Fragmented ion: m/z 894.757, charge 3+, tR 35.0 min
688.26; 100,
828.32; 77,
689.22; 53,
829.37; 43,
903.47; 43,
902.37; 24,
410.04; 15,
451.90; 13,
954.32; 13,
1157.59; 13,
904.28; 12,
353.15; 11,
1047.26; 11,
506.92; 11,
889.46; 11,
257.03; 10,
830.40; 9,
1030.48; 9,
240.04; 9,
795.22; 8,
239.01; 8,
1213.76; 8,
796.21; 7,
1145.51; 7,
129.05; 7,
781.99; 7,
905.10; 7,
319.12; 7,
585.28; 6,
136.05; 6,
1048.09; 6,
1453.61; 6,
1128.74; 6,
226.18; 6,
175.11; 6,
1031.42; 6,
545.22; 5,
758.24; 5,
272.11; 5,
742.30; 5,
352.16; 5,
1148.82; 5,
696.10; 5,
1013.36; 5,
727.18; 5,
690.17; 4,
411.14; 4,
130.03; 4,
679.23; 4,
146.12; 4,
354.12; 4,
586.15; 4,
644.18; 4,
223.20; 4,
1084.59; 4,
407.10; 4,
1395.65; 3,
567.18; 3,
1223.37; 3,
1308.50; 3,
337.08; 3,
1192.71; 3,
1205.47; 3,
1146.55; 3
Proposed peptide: QQLGYGETPQQGSYDQPGYGQKPR (firm)
Modifications: none; Elemental formula: C116H172N34O40; Bond coverage: 13 of 23; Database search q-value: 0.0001; Measured neutral mass: 2681.249 Da
Identified fragments:
688.26; 100 <b13++>,
828.32; 77 <?>,
689.22; 53 <?>,
829.37; 43 <?>,
903.47; 43 <y16++>,
902.37; 24 <y8>,
410.04; 15 <b4-NH3>,
451.90; 13 <y8++>,
954.32; 13 <y17++>,
1157.59; 13 <?>,
904.28; 12 <?>,
353.15; 11 <b3-NH3>,
1047.26; 11 <y19++>,
506.92; 11 <?>,
889.46; 11 <?>,
257.03; 10 <b2>,
830.40; 9 <?>,
1030.48; 9 <y9>,
240.04; 9 <b2-NH3>,
795.22; 8 <?>,
239.01; 8 <b2-H2O>,
1213.76; 8 <y22++>,
796.21; 7 <?>,
1145.51; 7 <y10>,
129.05; 7 <?>,
781.99; 7 <?>,
905.10; 7 <?>,
319.12; 7 <?>,
585.28; 6 <y5>,
136.05; 6 <Y immonium>,
1048.09; 6 <?>,
1453.61; 6 <?>,
1128.74; 6 <y20++>,
226.18; 6 <?>,
175.11; 6 <y1>,
1031.42; 6 <y9 M+1>,
545.22; 5 <?>,
758.24; 5 <b7-H2O>,
272.11; 5 <y2>,
742.30; 5 <?>,
352.16; 5 <b3-H2O>,
1148.82; 5 <?>,
696.10; 5 <?>,
1013.36; 5 <y9-NH3>,
727.18; 5 <?>,
690.17; 4 <?>,
411.14; 4 <b4-NH3 M+1>,
130.03; 4 <?>,
679.23; 4 <?>,
146.12; 4 <?>,
354.12; 4 <?>,
586.15; 4 <?>,
644.18; 4 <b12++>,
223.20; 4 <?>,
1084.59; 4 <?>,
407.10; 4 <?>,
1395.65; 3 <y12>,
567.18; 3 <y5-H2O>,
1223.37; 3 <?>,
1308.50; 3 <y11>,
337.08; 3 <?>,
1192.71; 3 <?>,
1205.47; 3 <?>,
1146.55; 3 <y10 M+1>

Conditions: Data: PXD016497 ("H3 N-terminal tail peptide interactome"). The sample comes from Xenopus laevis. Experimental condition: material: egg extract; extract: biotinylated H3.3 N-terminal tail peptide pull-down, streptavidin beads. Digestion: trypsin. Spectra were recorded on Orbitrap Fusion using HCD fragmentation. Expect fragment mass errors of up to 0.5 m/z.